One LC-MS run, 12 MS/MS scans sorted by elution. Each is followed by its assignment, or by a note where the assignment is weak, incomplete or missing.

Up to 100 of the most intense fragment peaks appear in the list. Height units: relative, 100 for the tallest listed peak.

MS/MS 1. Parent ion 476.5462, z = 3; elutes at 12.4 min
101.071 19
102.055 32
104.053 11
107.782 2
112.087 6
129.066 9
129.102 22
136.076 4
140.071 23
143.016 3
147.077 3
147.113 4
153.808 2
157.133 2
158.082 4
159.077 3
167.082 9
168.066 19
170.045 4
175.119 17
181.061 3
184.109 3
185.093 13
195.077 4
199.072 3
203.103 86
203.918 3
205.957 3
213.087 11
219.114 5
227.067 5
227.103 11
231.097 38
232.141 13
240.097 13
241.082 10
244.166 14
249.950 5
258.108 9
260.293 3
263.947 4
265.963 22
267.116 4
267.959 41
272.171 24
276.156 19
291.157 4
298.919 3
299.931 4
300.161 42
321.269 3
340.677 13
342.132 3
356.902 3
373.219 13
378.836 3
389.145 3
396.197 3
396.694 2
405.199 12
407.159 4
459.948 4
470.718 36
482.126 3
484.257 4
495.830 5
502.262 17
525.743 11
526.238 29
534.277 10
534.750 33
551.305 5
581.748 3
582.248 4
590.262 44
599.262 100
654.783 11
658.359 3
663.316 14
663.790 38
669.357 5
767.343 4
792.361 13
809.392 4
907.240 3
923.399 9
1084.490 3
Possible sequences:
1. TEEQMEEYRGR - 0.99
Chemical formula: C57H90N18O23S | Precursor mass error: +1.5 ppm | Intensity explained: 52%
Identified fragments: y1+ = 175.119 | y2+ = 232.141 | y4+ = 551.305 | y4++ = 276.156 | y5++ = 340.677 | y6+ = 809.392 | y6++ = 405.199 | y7++ = 470.718 | y8++ = 534.750 | y10++ = 663.790 | b2+ = 231.097 | y4-NH3+ = 534.277 | y5-NH3+ = 663.316 | y6-NH3+ = 792.361 | y6-H2O++ = 396.197 | y7-NH3+ = 923.399 | y8-H2O++ = 525.743 | y8-NH3++ = 526.238 | y9-H2O++ = 590.262 | y10-H2O++ = 654.783 | b2-H2O+ = 213.087 | b3-H2O+ = 342.132 | a2+ = 203.103 | internal EQ-H2O = 240.097 | internal EQ = 258.108 | imm(Q) = 101.071 | imm(E) = 102.055 | imm(M) = 104.053 | imm(R-NH3) = 112.087 | imm(Y) = 136.076

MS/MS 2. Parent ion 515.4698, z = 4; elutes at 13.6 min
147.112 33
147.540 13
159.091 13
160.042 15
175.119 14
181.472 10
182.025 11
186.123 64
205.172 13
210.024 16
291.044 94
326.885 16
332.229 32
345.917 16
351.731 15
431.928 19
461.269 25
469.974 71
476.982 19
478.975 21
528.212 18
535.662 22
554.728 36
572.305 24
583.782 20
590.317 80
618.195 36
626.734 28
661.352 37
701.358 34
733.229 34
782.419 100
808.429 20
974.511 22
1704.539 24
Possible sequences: no confident match

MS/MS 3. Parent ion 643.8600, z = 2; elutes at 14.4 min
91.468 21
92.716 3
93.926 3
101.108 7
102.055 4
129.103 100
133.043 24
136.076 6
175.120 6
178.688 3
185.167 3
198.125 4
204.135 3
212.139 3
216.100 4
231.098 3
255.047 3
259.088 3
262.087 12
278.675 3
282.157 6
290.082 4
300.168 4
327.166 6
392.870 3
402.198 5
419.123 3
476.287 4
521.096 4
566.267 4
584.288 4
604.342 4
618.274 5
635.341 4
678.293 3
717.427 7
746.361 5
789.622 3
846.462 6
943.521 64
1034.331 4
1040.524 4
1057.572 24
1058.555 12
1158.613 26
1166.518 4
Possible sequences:
1. KTNPEIQSTLR - 0.99
Chemical formula: C54H95N17O19 | Precursor mass error: +5.0 ppm | Intensity explained: 39% | From protein: Caspase-14 (CASP14, P31944)
Identified fragments: y1+ = 175.120 | y4+ = 476.287 | y5+ = 604.342 | y6+ = 717.427 | y7+ = 846.462 | y8+ = 943.521 | y9+ = 1057.572 | y10+ = 1158.613 | y9-NH3+ = 1040.524 | b2-H2O+ = 212.139 | b3-NH3+ = 327.166 | a1+ = 101.108 | precursor-NH3++ = 635.341 | imm(E) = 102.055

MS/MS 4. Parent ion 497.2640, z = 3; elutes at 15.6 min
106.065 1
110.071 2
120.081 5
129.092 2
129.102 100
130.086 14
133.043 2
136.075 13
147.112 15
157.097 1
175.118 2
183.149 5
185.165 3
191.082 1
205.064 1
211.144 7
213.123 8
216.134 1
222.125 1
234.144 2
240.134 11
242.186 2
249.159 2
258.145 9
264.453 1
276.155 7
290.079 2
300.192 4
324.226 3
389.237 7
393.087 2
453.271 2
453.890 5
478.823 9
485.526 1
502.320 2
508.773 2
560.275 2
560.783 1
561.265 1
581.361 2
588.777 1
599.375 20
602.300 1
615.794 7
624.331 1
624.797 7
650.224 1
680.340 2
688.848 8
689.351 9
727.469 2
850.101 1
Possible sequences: no peptide assigned

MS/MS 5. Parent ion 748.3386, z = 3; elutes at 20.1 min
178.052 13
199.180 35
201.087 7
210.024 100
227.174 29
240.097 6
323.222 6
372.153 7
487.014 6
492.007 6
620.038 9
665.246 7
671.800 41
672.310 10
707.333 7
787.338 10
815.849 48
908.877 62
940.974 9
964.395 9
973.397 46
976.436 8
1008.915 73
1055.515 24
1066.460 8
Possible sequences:
1. LLAEGEGC[Carbamidomethyl]APC[Carbamidomethyl]RPEEC[Carbamidomethyl]AAPR - 0.90
Chemical formula: C90H147N29O32S3 | Precursor mass error: +0.5 ppm | Intensity explained: 61% | From protein: Kazal-type serine protease inhibitor domain-containing protein 1 (KAZALD1, Q96I82)
Identified fragments: y11++ = 671.800 | y13++ = 787.338 | y14++ = 815.849 | y16++ = 908.877 | y17++ = 973.397 | y18++ = 1008.915 | b2+ = 227.174 | y17-H2O++ = 964.395 | a2+ = 199.180 | internal AE = 201.087

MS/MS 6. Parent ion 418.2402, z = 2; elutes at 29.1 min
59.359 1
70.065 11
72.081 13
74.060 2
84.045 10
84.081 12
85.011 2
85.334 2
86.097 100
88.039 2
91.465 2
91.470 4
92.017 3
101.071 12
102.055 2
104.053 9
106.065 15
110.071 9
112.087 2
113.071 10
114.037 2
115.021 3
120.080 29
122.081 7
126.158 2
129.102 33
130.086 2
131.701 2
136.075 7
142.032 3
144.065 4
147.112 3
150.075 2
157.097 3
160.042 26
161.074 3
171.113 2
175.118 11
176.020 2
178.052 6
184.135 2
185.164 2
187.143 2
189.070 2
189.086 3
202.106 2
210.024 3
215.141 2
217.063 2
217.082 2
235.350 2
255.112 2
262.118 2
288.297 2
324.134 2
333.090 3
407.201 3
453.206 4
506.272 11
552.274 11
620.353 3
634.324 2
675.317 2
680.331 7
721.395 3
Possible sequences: no confident match

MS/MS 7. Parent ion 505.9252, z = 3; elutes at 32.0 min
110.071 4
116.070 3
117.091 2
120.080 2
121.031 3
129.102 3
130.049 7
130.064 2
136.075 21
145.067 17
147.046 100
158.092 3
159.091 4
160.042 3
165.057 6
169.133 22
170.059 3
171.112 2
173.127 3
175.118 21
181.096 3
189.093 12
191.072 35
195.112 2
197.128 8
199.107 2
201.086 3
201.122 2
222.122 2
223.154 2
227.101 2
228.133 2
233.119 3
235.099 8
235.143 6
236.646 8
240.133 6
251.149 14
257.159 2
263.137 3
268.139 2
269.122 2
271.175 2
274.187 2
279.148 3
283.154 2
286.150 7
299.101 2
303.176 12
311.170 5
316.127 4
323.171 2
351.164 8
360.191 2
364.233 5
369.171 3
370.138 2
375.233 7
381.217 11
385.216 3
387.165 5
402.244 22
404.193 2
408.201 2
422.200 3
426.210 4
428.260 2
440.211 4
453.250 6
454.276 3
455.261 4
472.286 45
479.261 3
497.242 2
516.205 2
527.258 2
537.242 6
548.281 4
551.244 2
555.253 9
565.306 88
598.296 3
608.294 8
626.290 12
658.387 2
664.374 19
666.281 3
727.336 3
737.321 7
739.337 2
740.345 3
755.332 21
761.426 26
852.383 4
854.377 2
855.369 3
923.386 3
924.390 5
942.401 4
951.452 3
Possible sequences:
1. [Gln->pyro-Glu]-QKWEAEPVYVQR - 0.99
Chemical formula: C70H102N18O20 | Precursor mass error: +1.3 ppm | Intensity explained: 49% | From protein: Zinc-alpha-2-glycoprotein (AZGP1, P25311)
Identified fragments: y1+ = 175.118 | y2+ = 303.176 | y3+ = 402.244 | y4+ = 565.306 | y4++ = 283.154 | y5+ = 664.374 | y6+ = 761.426 | y6++ = 381.217 | b2+ = 240.133 | b3+ = 426.210 | b4+ = 555.253 | b5+ = 626.290 | b6+ = 755.332 | b7+ = 852.383 | b8+ = 951.452 | y1-NH3+ = 158.092 | y2-NH3+ = 286.150 | y3-NH3+ = 385.216 | y4-NH3+ = 548.281 | b2-H2O+ = 222.122 | b3-H2O+ = 408.201 | b4-H2O+ = 537.242 | b4-H2O++ = 269.122 | b6-H2O+ = 737.321 | a4+ = 527.258 | a5+ = 598.296 | a6+ = 727.336 | internal PV-CO = 169.133 | internal PV = 197.128 | internal EP-CO = 199.107 | internal EA = 201.086 | internal EP = 227.101 | internal VQ = 228.133 | internal VY-CO = 235.143 | internal VY = 263.137 | internal WE = 316.127 | internal PVY = 360.191 | internal WEA = 387.165 | internal WEAE = 516.205 | imm(Y) = 136.075 | imm(W) = 159.091
Another precursor seems to contribute: LHIDEMDSVPTVR/3 at m/z 504.59, with b2+ = 251.149 | y2+ = 274.187 | b3+ = 364.233 | y3+ = 375.233 | y4+ = 472.286 | b4+ = 479.261 | y6+ = 658.387 | b6+ = 739.337

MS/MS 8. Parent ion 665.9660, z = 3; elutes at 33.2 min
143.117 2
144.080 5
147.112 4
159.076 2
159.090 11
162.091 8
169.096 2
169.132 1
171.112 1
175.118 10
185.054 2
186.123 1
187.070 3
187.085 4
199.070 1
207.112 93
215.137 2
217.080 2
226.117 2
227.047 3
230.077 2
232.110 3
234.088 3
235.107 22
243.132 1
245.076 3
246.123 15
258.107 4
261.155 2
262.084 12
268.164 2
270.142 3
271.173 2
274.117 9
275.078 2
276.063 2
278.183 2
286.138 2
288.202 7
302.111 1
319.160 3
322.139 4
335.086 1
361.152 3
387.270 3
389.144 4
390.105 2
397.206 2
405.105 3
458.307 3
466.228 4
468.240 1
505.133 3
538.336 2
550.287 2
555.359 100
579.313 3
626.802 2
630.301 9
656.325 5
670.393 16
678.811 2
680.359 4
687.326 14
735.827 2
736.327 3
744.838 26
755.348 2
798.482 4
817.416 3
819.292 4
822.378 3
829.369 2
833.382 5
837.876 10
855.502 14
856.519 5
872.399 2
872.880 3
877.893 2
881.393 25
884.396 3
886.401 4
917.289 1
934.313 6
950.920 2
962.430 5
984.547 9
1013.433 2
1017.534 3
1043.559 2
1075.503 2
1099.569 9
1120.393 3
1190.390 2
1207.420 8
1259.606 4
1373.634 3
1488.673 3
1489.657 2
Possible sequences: unknown

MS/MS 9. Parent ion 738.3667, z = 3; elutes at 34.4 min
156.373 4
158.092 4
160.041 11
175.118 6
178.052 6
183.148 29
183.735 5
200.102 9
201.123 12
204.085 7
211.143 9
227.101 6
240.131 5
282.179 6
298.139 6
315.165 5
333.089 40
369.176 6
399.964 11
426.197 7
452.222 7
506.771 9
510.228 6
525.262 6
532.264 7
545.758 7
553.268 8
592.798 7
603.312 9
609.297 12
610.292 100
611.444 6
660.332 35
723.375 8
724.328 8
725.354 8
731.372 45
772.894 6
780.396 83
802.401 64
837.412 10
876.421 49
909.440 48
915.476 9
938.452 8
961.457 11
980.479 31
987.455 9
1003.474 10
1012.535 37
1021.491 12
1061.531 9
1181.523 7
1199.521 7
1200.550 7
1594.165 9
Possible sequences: no confident match
Seems to contain ions of: VTGDHVDLTTC[Carbamidomethyl]PLAAGAQQEK/3 at m/z 737.69, with b2+ = 201.123 | b5+ = 510.228 | y5+ = 603.312 | b6+ = 609.297 | y6+ = 660.332 | b7+ = 724.328 | y7+ = 731.372 | y8+ = 802.401 | b8+ = 837.412 | b9+ = 938.452

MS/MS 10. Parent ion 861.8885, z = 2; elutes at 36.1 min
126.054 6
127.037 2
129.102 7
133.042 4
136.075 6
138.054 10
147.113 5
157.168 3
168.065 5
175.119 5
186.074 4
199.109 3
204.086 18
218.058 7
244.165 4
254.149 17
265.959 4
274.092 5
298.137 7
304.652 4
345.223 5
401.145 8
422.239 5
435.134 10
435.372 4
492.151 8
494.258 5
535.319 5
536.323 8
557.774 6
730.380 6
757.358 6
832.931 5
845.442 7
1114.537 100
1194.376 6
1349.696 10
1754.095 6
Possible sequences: no confident match

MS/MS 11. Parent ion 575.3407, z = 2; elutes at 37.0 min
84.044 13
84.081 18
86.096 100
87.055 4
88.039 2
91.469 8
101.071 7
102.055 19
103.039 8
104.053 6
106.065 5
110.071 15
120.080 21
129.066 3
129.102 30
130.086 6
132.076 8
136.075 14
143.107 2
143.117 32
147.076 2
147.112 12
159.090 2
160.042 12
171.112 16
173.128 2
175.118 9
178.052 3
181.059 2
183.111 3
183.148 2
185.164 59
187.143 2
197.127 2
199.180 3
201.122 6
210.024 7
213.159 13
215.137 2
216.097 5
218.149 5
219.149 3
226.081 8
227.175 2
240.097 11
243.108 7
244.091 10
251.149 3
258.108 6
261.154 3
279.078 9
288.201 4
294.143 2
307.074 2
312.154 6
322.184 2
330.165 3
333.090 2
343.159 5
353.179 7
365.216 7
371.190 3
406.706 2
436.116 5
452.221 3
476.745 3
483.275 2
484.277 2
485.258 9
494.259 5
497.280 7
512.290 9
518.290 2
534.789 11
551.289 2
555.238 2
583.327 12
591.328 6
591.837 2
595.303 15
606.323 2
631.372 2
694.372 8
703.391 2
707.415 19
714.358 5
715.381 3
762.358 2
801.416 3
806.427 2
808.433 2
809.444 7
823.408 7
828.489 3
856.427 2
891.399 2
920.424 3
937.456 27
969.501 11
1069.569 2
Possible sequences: unidentified

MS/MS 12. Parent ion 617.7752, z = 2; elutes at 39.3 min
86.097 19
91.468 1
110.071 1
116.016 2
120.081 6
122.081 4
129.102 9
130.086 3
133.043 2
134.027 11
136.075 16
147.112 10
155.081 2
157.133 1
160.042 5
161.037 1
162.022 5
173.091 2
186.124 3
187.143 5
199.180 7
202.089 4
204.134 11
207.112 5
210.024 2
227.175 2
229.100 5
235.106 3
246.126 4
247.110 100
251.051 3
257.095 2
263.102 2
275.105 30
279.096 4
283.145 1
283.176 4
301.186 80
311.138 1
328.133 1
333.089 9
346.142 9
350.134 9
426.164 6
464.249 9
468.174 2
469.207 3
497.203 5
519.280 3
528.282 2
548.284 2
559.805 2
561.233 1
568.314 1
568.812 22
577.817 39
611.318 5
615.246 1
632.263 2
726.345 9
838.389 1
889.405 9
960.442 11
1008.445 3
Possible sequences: unassigned
Seems to contain ions of: C[Carbamidomethyl]LAYDFYPGK/2 at m/z 617.29, with y1+ = 147.112 | y2+ = 204.134 | y3+ = 301.186 | y4+ = 464.249 | y5+ = 611.318 | y6+ = 726.345 | y7+ = 889.405 | y8+ = 960.442

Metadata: The biological source of the sample is Homo sapiens. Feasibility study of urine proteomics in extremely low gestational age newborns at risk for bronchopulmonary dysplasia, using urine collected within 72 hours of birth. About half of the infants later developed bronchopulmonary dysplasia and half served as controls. Sample conditions: material: urine; time: within 72 hours of birth; extract: MStern Blotting tryptic digest. Proteins were cut into peptides with trypsin. Instrument: Q Exactive; fragmentation: HCD.